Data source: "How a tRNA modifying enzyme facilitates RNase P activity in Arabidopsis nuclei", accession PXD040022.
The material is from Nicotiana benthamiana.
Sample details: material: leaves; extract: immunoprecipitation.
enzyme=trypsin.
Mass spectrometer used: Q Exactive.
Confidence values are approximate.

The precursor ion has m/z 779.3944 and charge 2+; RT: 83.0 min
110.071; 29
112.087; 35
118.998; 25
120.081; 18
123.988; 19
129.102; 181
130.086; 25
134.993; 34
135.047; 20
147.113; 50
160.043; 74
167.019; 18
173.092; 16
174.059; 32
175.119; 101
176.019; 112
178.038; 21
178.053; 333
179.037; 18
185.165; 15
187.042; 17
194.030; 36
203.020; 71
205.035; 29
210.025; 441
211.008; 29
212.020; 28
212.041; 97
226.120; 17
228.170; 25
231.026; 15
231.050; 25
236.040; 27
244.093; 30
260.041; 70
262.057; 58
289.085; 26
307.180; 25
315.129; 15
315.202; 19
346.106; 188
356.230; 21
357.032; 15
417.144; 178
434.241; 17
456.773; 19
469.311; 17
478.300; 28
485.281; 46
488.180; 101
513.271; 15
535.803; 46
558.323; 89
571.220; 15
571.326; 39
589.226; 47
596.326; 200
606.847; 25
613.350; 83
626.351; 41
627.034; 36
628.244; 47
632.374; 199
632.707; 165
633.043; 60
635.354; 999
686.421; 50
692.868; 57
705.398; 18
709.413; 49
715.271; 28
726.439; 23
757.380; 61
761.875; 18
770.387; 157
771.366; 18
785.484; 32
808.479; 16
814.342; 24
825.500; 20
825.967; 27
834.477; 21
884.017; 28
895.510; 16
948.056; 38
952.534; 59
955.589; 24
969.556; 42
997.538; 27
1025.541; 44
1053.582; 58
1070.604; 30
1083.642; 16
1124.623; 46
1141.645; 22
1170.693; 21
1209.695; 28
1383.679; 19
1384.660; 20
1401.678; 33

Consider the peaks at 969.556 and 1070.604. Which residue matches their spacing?
The residue matching the gap of 101.048 is threonine (T), residue mass 101.048.

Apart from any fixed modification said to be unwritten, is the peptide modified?
Yes, record acetylation on the N-terminus.

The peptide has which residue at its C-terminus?
Arginine, symbol R.

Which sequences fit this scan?
[+42.0106]-MDGAATGSVIPANRR 99%

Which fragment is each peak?
635.354 (y13++), 596.326 (y5-NH3), 346.106 (b3), 417.144 (b4), 770.387 (precursor-H2O++), 175.119 (y1), 488.180 (b5), 613.350 (y5), 952.534 (y9-NH3), 1053.582 (y10-NH3), 692.868 (y14++), 709.413 (y6-NH3), 628.244 (b7-H2O), 589.226 (b6), 1124.623 (y11-NH3), 535.803 (y10++), 485.281 (y9++), 969.556 (y9), 626.351 (y13-H2O++), 571.326 (y11++), 112.087 (immonium R-NH3), 174.059 (b1), 1070.604 (y10), 244.093 (int. DGA), 715.271 (b8-H2O), 289.085 (b2), 606.847 (y12++), 814.342 (b9-H2O), 726.439 (y6), 1141.645 (y11), 825.500 (y7), 456.773 (y8++), 1383.679 (b14), 173.092 (int. AT), 808.479 (y7-NH3), 895.510 (y8-NH3), 571.220 (b6-H2O), 315.129 (int. DGAA)